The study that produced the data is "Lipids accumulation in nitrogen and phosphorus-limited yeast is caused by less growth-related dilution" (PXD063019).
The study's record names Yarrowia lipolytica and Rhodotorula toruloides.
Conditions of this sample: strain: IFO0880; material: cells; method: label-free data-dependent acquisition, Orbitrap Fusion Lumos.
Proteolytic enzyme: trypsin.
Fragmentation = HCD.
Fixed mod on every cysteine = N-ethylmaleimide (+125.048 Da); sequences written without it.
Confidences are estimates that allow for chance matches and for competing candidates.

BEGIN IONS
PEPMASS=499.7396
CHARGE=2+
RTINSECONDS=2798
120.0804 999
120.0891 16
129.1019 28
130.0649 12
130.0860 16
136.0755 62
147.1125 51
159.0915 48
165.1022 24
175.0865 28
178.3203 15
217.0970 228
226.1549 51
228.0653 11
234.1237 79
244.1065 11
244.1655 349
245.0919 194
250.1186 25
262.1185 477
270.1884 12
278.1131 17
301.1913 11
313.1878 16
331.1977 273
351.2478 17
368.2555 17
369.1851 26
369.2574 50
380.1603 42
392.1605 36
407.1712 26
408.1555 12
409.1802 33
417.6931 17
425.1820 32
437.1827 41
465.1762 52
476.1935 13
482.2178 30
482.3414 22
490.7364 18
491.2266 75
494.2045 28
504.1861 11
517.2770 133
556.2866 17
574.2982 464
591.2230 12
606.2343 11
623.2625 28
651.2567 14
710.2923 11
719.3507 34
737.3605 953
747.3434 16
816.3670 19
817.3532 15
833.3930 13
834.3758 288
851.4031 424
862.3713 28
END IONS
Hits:
1) FNYGWSPK | 99%
Mods: none
Calculated mass: 997.4658 Da
Mass error: -1.1 ppm
Share of listed intensity explained: 87%
Bond coverage: 7 of 7
Ions assigned: 147.1125 (y1); 244.1655 (y2); 331.1977 (y3); 517.2770 (y4); 574.2982 (y5); 737.3605 (y6); 369.1851 (y6^2+); 851.4031 (y7); 262.1185 (b2); 425.1820 (b3); 129.1019 (y1-H2O); 130.0860 (y1-NH3); 226.1549 (y2-H2O); 313.1878 (y3-H2O); 556.2866 (y5-H2O); 719.3507 (y6-H2O); 833.3930 (y7-H2O); 834.3758 (y7-NH3); 417.6931 (y7-NH3^2+); 244.1065 (b2-H2O); 245.0919 (b2-NH3); 407.1712 (b3-H2O); 408.1555 (b3-NH3); 465.1762 (b4-NH3); 651.2567 (b5-NH3); 234.1237 (a2); 490.7364 (p-H2O^2+); 491.2266 (p-NH3^2+); 250.1186 (internal NY-CO); 278.1131 (internal NY); 494.2045 (internal YGWS); 120.0804 (imm. F); 136.0755 (imm. Y); 159.0915 (imm. W)